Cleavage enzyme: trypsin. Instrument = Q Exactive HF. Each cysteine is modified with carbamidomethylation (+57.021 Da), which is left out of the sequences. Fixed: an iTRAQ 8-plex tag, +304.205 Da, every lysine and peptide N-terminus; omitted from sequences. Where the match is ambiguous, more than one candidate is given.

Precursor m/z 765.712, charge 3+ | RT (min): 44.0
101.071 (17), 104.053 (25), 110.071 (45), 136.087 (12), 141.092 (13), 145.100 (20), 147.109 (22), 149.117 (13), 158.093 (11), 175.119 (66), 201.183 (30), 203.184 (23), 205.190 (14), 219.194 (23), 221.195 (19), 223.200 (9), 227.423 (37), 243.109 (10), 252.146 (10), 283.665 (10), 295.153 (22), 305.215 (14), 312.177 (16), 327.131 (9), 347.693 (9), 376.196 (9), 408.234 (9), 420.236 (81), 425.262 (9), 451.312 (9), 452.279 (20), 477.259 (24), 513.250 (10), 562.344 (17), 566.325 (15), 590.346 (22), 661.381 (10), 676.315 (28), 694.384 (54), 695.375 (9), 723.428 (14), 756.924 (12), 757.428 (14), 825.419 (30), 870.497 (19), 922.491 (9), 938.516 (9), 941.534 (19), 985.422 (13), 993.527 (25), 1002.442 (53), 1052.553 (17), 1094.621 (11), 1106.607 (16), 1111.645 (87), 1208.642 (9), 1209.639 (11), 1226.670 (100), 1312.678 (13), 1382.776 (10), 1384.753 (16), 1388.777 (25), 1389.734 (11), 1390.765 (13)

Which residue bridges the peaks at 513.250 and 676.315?
They sit 163.065 apart, and that matches tyrosine (Y) (residue mass 163.063).

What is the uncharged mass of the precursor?
2294.114 Da. Working: subtract the proton mass 1.00728 from the m/z, then multiply by 3.

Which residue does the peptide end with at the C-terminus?
Arginine (R).

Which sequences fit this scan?
- FNQMLNQIPNDYHSNR (0.99)

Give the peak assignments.
y(1) 175.119, b(3) 694.384, y(8) 1002.442, imm. H 110.071, b(4) 825.419, y(5) 676.315, imm. M 104.053, b(1) 452.279, b(6) 1052.553, imm. Q 101.071, b(2) 566.325, intact tag 305.215, y(8)-NH3 985.422, b(9) 1390.765, y(1)-NH3 158.093, y(4) 513.250, int(PND) 327.131, y(3) 376.196, b(5) 938.516

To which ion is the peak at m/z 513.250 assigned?
For m/z 513.250, the assignment is y(4): the last 4 residues (HSNR), charge 1+.